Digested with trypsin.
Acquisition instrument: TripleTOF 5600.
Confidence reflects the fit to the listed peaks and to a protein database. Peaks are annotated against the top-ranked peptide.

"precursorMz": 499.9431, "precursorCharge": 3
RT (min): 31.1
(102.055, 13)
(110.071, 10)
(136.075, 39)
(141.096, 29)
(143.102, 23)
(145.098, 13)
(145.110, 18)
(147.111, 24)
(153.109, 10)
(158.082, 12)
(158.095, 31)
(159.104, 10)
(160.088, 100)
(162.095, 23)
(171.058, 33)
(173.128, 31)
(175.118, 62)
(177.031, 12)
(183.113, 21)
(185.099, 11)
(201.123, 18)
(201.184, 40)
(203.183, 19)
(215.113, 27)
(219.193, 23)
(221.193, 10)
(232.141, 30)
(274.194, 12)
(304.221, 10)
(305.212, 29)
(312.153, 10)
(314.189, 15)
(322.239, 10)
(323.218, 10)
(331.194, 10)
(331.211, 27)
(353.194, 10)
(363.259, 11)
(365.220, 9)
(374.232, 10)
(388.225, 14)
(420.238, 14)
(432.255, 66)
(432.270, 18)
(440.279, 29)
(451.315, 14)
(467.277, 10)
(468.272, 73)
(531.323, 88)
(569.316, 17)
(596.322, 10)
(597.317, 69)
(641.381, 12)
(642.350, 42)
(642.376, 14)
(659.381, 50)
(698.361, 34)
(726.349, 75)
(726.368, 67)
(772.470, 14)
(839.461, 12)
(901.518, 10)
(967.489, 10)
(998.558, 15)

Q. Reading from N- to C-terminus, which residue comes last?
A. R, that is, arginine.

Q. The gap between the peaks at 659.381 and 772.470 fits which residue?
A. The spacing comes out at 113.089. That corresponds to leucine or isoleucine (L/I), residue mass 113.084.

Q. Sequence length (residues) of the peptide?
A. 10 residues.

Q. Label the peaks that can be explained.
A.
  175.118 y_1
  232.141 y_2
  331.211 y_3
  432.255 y_4
  531.323 y_5
  659.381 y_6
  772.470 y_7
  901.518 y_8
  468.272 b_1
  597.317 b_2
  726.368 b_3
  839.461 b_4
  967.489 b_5
  158.095 y_1-NH3
  215.113 y_2-NH3
  641.381 y_6-H2O
  642.350 y_6-NH3
  440.279 a_1
  569.316 a_2
  698.361 a_3
  173.128 internal VT-CO
  183.113 internal VT-H2O
  201.123 internal VT
  102.055 E immonium
  136.075 Y immonium
  305.212 intact tag

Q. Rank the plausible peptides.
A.
#1 (itraq8)-YEELQVTVGR 99%

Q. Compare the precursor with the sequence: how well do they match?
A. Error -4.5 ppm vs. calculated m/z 499.9453.

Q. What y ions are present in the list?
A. y1, y2, y3, y4, y5, y6, y7 and y8.

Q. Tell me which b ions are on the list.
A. b1, b2, b3, b4 and b5.